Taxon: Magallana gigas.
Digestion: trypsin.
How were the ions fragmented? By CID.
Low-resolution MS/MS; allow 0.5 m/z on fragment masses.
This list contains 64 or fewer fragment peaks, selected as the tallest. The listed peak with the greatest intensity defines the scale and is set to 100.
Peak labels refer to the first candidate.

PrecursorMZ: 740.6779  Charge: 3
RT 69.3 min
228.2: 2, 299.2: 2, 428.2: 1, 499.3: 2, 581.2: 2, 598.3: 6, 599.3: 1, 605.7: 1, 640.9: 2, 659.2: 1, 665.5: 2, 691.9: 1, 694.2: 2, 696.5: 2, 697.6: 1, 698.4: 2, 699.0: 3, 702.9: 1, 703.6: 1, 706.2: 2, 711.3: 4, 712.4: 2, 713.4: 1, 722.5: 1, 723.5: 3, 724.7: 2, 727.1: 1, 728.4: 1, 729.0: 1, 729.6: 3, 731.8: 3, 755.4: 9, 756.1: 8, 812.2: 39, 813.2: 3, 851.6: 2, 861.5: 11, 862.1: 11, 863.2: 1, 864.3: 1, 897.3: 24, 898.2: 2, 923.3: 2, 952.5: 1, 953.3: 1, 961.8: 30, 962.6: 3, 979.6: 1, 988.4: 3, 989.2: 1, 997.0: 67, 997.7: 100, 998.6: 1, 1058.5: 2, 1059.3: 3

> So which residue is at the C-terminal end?
R (arginine).

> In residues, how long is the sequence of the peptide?
A total of 20 residues.

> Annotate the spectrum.
228.2  b2
598.3  b6
599.3  b6 M+1
711.3  b7
712.4  b7 M+1
755.4  y13(2+)
812.2  y14(2+)
861.5  y15(2+)
897.3  y16(2+)
961.8  y17(2+)
997.0  y18(2+)

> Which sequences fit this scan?
  NIAEAVINDADEFDGEEGRR - very strong

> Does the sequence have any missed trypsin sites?
1 altogether: after R19.

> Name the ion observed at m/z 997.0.
The signal at m/z 997.0 is annotated y18(2+): the last 18 residues (AEAVINDADEFDGEEGRR), charge 2+.

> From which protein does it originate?
Rootletin-like coiled-coil domain-containing protein (A0A8W8K042), residues 507 to 526; the same sequence is also encoded elsewhere (other genes: 1).